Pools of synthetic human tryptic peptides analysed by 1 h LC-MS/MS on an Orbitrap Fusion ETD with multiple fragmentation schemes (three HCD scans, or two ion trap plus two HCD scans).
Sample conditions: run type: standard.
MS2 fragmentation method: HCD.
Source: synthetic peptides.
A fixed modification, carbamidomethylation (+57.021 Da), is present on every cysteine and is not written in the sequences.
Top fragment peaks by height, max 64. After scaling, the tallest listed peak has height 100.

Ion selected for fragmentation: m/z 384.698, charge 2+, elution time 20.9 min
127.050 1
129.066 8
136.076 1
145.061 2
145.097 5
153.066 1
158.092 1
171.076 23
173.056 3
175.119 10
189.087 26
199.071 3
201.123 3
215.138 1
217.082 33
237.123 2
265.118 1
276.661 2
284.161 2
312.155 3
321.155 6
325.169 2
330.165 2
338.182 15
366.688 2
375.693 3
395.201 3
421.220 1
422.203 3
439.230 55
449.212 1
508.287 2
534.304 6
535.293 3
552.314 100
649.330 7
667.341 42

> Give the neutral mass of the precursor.
A neutral mass of 767.381 Da follows from (m/z − 1.00728) × 2.

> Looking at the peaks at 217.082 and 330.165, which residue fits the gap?
The residue matching the gap of 113.083 is leucine or isoleucine (L/I), residue mass 113.084.

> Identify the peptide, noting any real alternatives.
TDLTYR
Probability: 99%
Other possibilities: none found

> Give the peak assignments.
imm Y: 136.08
y1-NH3: 158.09
y1: 175.12
a2: 189.09
b2-H2O: 199.07
LT internal: 215.14
b2: 217.08
TY-CO internal: 237.12
TY internal: 265.12
y4++: 276.66
b3-H2O: 312.16
y2-NH3: 321.16
y5-H2O++: 325.17
b3: 330.17
y2: 338.18
prec-H2O++: 375.69
y3-H2O: 421.22
y3-NH3: 422.20
y3: 439.23
y4-H2O: 534.30
y4: 552.31
y5-H2O: 649.33
y5: 667.34

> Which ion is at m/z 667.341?
You are looking at y5 at m/z 667.341, which corresponds to the last 5 residues (DLTYR), charge 1+.

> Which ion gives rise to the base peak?
At m/z 552.314: y4, corresponding to the last 4 residues (LTYR), charge 1+.

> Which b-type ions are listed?
b2 and b3.

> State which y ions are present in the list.
y1, y2, y3, y4 and y5.